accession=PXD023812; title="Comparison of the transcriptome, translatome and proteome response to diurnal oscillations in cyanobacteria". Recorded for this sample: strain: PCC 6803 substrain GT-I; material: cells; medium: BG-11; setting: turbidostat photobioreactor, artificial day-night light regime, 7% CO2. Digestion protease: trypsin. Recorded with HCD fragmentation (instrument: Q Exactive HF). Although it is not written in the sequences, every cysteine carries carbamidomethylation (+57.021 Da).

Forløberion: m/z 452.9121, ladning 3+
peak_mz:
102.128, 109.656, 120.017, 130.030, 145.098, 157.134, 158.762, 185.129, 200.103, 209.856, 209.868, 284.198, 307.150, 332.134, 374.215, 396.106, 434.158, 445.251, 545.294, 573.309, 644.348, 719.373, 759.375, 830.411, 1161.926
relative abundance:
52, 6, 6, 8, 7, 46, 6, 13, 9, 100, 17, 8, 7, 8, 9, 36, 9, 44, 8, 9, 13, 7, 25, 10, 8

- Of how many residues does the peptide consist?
  Number of residues: 14.

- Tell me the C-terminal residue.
  Residue: arginine (R).

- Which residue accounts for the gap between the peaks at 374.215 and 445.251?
  A gap of 71.036 fits alanine (A), residue mass 71.037.

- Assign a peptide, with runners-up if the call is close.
  ALVAATADAQAQAR
Confidence: secure

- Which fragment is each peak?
  157.13 [a2]; 445.25 [y4]; 759.38 [y7]; 185.13 [b2]; 644.35 [y6]; 830.41 [y8]; 573.31 [y5]; 374.22 [y3]; 284.20 [b3]

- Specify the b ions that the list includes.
  b2 and b3.

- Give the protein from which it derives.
  Slr0431 protein (slr0431, Q55113), residues 174 to 187.

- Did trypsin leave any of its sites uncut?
  No site was missed.